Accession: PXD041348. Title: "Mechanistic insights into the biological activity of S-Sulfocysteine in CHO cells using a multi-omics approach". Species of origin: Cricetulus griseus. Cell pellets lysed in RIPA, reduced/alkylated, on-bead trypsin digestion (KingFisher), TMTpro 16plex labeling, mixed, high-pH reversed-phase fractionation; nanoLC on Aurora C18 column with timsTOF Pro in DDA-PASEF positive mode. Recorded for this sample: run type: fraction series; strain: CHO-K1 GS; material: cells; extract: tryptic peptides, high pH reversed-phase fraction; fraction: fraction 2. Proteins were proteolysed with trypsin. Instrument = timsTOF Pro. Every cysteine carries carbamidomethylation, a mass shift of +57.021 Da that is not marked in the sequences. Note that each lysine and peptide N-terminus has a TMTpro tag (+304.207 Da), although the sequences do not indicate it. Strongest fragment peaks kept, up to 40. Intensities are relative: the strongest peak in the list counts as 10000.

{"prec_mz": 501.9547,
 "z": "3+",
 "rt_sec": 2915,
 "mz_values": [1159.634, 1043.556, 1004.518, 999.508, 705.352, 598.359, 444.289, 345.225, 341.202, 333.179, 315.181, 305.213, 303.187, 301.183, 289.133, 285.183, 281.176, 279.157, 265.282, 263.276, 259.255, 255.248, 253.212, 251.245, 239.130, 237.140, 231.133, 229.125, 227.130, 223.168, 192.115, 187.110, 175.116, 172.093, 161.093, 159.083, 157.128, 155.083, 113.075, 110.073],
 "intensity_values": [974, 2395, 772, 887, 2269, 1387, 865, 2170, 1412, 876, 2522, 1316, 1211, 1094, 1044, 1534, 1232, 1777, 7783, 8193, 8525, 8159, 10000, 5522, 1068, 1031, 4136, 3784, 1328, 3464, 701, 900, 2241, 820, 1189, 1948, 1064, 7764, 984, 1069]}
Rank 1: RPGAISTGDVAR - 90%
Modifications: only the fixed ones
Chemical formula: C57[13C]7H111N19[15N]2O20
Calculated mass: 1502.8490 Da
Intensity explained: 15%
Backbone bonds with an ion: 4 of 11
Protein match: Large ribosomal subunit protein uL3m (Mrpl3, A0A8C2MBR8)
Taxon: Cricetulus griseus
Residues the ladder does not order: P2-I5, S6-D9, V10-A11
Fragment matches:
m/z 175.116: y1
m/z 229.125: y2-NH3
m/z 305.213: intact tag
m/z 345.225: y3
m/z 598.359: b3-NH3
m/z 705.352: y7
m/z 1043.556: y11
m/z 1159.634: b9